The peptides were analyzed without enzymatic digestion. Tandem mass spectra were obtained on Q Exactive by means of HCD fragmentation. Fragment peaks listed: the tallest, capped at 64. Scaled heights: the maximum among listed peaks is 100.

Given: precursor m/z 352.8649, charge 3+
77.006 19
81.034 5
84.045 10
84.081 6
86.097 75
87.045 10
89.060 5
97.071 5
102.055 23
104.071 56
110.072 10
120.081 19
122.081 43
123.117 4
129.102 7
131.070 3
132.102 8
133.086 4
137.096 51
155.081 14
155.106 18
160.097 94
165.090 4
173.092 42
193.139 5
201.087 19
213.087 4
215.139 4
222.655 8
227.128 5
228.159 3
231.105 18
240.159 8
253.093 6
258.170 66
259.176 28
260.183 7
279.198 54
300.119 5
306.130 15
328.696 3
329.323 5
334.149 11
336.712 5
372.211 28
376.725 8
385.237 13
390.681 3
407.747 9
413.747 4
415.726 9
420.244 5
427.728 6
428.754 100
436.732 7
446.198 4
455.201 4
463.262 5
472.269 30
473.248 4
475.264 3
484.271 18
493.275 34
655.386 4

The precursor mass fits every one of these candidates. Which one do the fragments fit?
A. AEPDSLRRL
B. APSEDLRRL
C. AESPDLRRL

(C)
The matched b and y ions number 6 for A, 5 for B and 8 for C.

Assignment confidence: confident
Interpreted peaks:
Imm-E-18: 84.045
Imm-L/I: 86.097
Imm-E: 102.055
y1: 132.102
a2: 173.092
b2: 201.087
y3^2: 222.655
y4^2: 279.198
int SPD: 300.119
y5^2: 336.712
y6-17^2: 376.725
y6^2: 385.237
y7-17^2: 420.244
y7^2: 428.754
y8-18^2: 484.271
y8^2: 493.275
y5-17: 655.386